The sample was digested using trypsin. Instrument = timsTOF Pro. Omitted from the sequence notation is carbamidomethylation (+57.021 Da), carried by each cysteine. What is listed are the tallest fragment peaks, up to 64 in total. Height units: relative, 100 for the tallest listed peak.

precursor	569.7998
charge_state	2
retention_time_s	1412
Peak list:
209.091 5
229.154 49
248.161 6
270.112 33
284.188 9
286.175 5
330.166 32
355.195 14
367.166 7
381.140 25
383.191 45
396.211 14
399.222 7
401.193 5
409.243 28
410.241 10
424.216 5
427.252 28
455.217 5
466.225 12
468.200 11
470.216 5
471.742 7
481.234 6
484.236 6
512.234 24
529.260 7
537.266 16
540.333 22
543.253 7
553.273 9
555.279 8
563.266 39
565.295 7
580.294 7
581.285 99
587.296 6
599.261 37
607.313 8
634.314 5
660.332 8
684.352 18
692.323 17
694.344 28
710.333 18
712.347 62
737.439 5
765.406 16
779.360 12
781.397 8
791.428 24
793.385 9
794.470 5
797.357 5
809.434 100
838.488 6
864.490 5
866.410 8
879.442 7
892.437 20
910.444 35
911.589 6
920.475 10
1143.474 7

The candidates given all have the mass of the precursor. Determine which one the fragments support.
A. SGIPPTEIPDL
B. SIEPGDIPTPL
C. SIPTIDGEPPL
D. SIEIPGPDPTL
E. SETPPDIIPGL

SIEPGDIPTPL, listed as B. Looking at matched b and y ions, we get 1 for A, 9 for B, 4 for C, 2 for D and 2 for E.

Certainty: 0.99
Peak annotations: 809.43 (y_8) | 581.29 (internal PGDIPT) | 712.35 (b_7) | 229.15 (y_2) | 383.19 (internal PGDI) | 599.26 (b_6) | 910.44 (b_9) | 330.17 (b_3) | 409.24 (y_4-H2O) | 427.25 (y_4) | 694.34 (b_7-H2O) | 791.43 (y_8-H2O) | 540.33 (y_5) | 892.44 (b_9-H2O) | 684.35 (a_7) | 466.23 (b_5-H2O) | 920.48 (y_9-H2O) | 484.24 (b_5)